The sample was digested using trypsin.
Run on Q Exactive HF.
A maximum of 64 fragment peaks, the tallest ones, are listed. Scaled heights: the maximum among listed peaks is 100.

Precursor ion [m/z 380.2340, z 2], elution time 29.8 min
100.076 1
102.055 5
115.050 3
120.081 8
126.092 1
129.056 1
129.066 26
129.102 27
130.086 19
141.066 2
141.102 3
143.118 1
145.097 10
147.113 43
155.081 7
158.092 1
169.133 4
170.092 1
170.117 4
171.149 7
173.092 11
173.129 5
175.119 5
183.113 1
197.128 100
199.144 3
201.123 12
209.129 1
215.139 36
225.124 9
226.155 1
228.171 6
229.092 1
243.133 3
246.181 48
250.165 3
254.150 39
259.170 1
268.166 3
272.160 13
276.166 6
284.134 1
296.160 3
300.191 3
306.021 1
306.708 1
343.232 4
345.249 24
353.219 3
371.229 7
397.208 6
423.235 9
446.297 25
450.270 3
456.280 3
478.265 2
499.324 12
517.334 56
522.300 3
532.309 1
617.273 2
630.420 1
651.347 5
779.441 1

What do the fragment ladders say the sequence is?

For precursor m/z 380.2340 and charge 2+: neutral mass 758.453 Da.

y ladder (C-terminus first), start = water + proton (19.018):
y1 147.113: +128.095 = K
y2 246.181: +99.068 = V
y3 345.249: +99.068 = V
y4 446.297: +101.048 = T
y5 517.334: +71.037 = A
y6 630.420: +113.086 = L/I
MH+ exceeds the last y ion by 129.04, corresponding to E

The match is EIATVVK (calculated mass 758.454 Da). The steps do not tell L from I, so the letters chosen there are not shown by the ladders.

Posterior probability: 99%
Annotation:
517.334 y5
246.181 y2
147.113 y1
254.150 int(ATV-H2O)
215.139 a2
129.102 y1-H2O
446.297 y4
345.249 y3
130.086 y1-NH3
272.160 int(ATV)
499.324 y5-H2O
201.123 int(TV)
173.092 int(AT)
145.097 int(AT-CO)
225.124 b2-H2O
171.149 int(VV-CO)
155.081 int(AT-H2O)
371.229 p-H2O^2
397.208 b4-H2O
228.171 y2-H2O
102.055 a1
173.129 int(TV-CO)
199.144 int(VV)
296.160 b3-H2O
250.165 y5-H2O^2
300.191 int(TVV)
243.133 b2
630.420 y6
183.113 int(TV-H2O)
259.170 y5^2
306.708 y6-H2O^2
Probably co-isolated: GGNMKEVFTR/3 at m/z 380.19, with b2 115.050, y1 175.119, b3 229.092, y2 276.166, y3 423.235, y4 522.300, b6 617.273, y5 651.347, y6 779.441